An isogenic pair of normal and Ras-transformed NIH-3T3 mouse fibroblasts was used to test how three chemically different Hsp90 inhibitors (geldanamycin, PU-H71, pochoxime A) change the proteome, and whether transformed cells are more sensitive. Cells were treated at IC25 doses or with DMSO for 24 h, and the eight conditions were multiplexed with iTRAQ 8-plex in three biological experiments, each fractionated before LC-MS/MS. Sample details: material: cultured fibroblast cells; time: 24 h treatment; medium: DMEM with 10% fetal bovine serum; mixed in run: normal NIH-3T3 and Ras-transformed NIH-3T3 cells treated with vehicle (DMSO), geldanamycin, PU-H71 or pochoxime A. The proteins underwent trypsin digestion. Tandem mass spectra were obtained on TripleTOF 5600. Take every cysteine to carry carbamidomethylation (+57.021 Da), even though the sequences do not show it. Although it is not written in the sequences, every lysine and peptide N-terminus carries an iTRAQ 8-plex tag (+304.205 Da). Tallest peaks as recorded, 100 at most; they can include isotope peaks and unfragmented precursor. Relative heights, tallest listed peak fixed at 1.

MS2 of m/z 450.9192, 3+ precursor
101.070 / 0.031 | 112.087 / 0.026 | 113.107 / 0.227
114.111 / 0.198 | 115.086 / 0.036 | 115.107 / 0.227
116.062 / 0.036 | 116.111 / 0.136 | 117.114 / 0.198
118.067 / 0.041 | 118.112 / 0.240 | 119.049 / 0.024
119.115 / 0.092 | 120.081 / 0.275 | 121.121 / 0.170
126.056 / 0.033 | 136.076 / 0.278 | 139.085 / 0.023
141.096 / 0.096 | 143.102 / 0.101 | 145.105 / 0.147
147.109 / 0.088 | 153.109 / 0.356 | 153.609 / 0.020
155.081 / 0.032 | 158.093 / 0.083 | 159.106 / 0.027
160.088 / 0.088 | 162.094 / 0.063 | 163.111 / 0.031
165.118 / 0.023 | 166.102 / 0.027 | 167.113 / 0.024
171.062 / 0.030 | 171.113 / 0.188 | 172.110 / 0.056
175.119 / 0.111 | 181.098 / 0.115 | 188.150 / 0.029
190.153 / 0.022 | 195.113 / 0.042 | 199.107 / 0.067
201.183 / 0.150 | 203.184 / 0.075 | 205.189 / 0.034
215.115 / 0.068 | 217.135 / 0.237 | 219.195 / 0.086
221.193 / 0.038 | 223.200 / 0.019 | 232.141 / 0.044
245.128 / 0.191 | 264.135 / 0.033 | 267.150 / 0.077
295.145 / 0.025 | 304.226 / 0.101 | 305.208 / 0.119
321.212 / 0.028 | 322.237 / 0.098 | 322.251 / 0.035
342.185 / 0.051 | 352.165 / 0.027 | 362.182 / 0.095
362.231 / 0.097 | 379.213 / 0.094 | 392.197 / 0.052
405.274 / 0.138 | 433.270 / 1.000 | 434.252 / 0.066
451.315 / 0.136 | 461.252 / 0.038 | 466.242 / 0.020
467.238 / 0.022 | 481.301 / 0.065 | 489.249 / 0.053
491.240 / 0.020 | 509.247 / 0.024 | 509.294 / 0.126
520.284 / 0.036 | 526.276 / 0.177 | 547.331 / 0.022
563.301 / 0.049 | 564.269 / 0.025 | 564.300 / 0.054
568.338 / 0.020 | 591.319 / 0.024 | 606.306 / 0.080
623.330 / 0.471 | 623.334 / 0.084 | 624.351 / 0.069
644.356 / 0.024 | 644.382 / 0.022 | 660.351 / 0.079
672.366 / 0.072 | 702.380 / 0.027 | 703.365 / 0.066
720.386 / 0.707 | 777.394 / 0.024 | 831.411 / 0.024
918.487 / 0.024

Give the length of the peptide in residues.
9 residues in total.

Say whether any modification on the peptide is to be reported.
No, nothing to report.

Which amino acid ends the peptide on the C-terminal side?
Arginine (R)

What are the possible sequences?
QPTPPFFGR
Confidence in the match: 99%

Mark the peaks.
immonium Q (101.070), immonium R-NH3 (112.087), reporter (113.107), reporter (114.111), reporter (115.107), reporter (116.111), reporter (117.114), reporter (118.112), reporter (119.115), reporter (121.121), y1-NH3 (158.093), y1 (175.119), y2-NH3 (215.115), y2 (232.141), internal FFG (352.165), y3-NH3 (362.182), y3 (379.213), internal PFF (392.197), a1 (405.274), b1 (433.270), internal PPFF (489.249), y4-NH3 (509.247), y4 (526.276), y5-NH3 (606.306), y5 (623.330), y6-NH3 (703.365), y6 (720.386), y8 (918.487)

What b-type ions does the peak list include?
b1.

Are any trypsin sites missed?
None present.

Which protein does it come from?
RNA-binding protein 14 (Rbm14, Q8C2Q3), residues 204 to 212 (shared; other genes: 1).